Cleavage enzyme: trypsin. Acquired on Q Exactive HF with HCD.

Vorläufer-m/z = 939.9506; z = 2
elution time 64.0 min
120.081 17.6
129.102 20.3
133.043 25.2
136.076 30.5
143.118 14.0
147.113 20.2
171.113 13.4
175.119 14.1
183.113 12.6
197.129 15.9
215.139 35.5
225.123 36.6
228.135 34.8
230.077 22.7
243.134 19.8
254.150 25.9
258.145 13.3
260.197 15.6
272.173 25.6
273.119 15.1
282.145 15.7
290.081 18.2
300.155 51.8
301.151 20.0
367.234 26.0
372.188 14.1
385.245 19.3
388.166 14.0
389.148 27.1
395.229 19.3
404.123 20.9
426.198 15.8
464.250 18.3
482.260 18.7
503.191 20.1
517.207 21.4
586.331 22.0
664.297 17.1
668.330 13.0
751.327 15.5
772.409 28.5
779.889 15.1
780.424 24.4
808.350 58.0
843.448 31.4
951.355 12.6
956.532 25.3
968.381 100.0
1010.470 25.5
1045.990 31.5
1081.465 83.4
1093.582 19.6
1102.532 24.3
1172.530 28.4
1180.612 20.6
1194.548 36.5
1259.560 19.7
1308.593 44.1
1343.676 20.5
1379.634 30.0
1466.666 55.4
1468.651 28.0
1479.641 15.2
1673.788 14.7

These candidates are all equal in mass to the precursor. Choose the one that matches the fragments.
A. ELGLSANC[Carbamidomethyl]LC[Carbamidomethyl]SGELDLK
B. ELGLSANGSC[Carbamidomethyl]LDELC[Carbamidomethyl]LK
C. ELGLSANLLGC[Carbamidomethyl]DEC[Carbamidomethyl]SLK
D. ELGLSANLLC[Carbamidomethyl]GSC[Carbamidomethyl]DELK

ELGLSANLLC[Carbamidomethyl]GSC[Carbamidomethyl]DELK, option D. Count of matched b and y ions: 8 for A, 9 for B, 11 for C and 13 for D.

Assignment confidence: 99%
Fragment ions:
- y1, 147.113
- y2, 260.197
- y5, 664.297
- y6, 751.327
- y7, 808.350
- y8, 968.381
- y9, 1081.465
- y10, 1194.548
- y11, 1308.593
- y12, 1379.634
- y13, 1466.666
- b2, 243.134
- b3, 300.155
- y1-H2O, 129.102
- y8-NH3, 951.355
- b2-H2O, 225.123
- b3-H2O, 282.145
- b4-H2O, 395.229
- b5-H2O, 482.260
- b7-NH3, 668.330
- b8-H2O, 780.424
- a2, 215.139
- internal-LG-CO, 143.118
- internal-LG, 171.113
- internal-NL, 228.135
- internal-GLS, 258.145
- internal-SAN, 273.119
- C(cam) immonium, 133.043